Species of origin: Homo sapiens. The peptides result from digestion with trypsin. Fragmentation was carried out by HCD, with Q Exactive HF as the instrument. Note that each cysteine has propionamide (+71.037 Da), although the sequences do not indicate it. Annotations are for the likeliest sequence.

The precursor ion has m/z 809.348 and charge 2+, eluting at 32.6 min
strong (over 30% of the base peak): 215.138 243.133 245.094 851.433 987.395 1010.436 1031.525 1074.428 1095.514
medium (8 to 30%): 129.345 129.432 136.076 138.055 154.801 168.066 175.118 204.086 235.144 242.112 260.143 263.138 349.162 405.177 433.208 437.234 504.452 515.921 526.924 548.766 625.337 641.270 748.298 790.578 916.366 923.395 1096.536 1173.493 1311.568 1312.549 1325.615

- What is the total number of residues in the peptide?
  13 residues long.

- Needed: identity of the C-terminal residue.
  Arginine [R].

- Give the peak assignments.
  136.076: immonium Y, 175.118: y1, 215.138: a2, 243.133: b2, 349.162: y2, 641.270: y4, 916.366: y6, 923.395: y7-CH4SO, 987.395: y7, 1010.436: y8-CH4SO, 1074.428: y8, 1173.493: y9

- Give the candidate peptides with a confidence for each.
  1) LESDVSAQM(ox)EYCR, 0.99

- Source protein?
  Fibrinogen beta chain (FGB, P02675), residues 212 to 224.

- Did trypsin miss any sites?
  None present.

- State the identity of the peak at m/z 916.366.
  The peak at m/z 916.366 is y6: the last 6 residues (QMEYCR), charge 1+.